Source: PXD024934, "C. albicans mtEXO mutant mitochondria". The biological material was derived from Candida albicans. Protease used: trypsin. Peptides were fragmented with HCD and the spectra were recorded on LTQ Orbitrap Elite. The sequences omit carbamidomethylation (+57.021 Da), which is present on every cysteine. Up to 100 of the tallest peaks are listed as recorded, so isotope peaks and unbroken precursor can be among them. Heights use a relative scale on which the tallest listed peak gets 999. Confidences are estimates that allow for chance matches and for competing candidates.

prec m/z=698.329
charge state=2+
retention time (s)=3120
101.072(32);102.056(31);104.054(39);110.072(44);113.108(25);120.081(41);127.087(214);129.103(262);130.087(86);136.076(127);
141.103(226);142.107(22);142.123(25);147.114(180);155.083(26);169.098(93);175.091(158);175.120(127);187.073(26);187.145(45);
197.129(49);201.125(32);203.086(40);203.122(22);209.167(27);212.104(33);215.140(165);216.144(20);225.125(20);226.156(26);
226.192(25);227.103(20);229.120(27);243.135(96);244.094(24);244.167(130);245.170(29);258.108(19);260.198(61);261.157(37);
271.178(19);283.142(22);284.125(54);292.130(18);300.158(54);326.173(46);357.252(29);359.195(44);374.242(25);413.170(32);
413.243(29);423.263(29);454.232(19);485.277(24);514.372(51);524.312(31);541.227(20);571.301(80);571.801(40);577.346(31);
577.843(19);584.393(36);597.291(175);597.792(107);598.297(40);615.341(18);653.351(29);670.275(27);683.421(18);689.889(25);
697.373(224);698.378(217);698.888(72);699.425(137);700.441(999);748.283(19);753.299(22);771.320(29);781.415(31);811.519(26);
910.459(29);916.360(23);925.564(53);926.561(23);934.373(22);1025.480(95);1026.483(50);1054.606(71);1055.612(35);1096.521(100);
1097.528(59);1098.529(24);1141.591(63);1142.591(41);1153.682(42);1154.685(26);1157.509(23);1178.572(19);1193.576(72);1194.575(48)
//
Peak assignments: 101.072 Imm-Q | 102.056 Imm-E | 104.054 Imm-M | 129.103 y1-H2O | 130.087 y1-NH3 | 136.076 Imm-Y | 147.114 y1 | 175.091 a2 | 203.086 b2 | 260.198 y2 | 284.125 internal PAD | 413.170 internal PADE | 423.263 y3 | 524.312 y4 | 541.227 internal PADEQ | 597.291 y10^2 | 597.792 y10^2 iso1 | 598.297 y10^2 iso2 | 653.351 y5 | 670.275 internal PADEQE | 781.415 y6 | 910.459 y7 | 1025.480 y8 | 1026.483 y8 iso1 | 1096.521 y9 | 1097.528 y9 iso1 | 1098.529 y9 iso2 | 1193.576 y10 | 1194.575 y10 iso1
Candidate: AMPADEQETYIK
How sure: confident, 99%
Elemental formula: C60H94N14O22S | Matched intensity: 31% | Source protein: Isocitrate lyase (ICL1, Q9P8Q7) | Location: 440-451 | Organism: Candida albicans | Observed mass: 1394.643 Da